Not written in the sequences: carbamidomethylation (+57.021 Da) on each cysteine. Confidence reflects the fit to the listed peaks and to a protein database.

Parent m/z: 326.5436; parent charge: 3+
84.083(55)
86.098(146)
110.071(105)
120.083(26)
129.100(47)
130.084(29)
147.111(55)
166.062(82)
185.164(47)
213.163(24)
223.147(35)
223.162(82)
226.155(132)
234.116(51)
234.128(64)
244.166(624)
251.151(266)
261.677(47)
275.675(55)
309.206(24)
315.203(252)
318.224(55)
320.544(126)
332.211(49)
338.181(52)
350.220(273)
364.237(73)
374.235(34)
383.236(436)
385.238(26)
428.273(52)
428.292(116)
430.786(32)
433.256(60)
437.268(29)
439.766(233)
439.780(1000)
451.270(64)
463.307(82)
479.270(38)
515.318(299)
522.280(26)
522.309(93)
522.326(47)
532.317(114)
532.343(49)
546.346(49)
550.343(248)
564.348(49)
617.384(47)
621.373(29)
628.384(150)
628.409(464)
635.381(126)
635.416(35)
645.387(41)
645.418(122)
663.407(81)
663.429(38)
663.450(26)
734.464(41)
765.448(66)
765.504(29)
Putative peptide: VIHLSLAPK
Reliability: almost certain
Not ruled out: none
Modified residues: none
Error: +2.1 ppm
Explained intensity: 74%
Cleavages seen: 8 of 8
Protein: Protein RRP5 homolog (PDCD11, Q14690)
Measured neutral mass: 976.609 Da
Interpreted peaks: K-NH3 immonium (84.08), L/I immonium (86.10), H immonium (110.07), y1-NH3+ (130.08), y1+ (147.11), a2+ (185.16), b2+ (213.16), b4-H2O++ (223.15), y2-H2O+ (226.16), y2+ (244.17), internal IH (251.15), b5++ (275.68), y3+ (315.20), precursor-H2O+++ (320.54), b6++ (332.21), b3+ (350.22), internal IHL (364.24), y7-H2O++ (374.24), y7++ (383.24), y4+ (428.29), y8++ (439.78), internal IHLS (451.27), b4+ (463.31), y5+ (515.32), b5-H2O+ (532.32), b5+ (550.34), y6+ (628.41), b6-H2O+ (645.42), b6+ (663.43), b7+ (734.46), y7+ (765.45)

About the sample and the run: Derived from Homo sapiens. Sample conditions: strain: 585A1 induced pluripotent stem cell line; material: cells. Cleavage enzyme: trypsin. Acquired on TripleTOF 5600.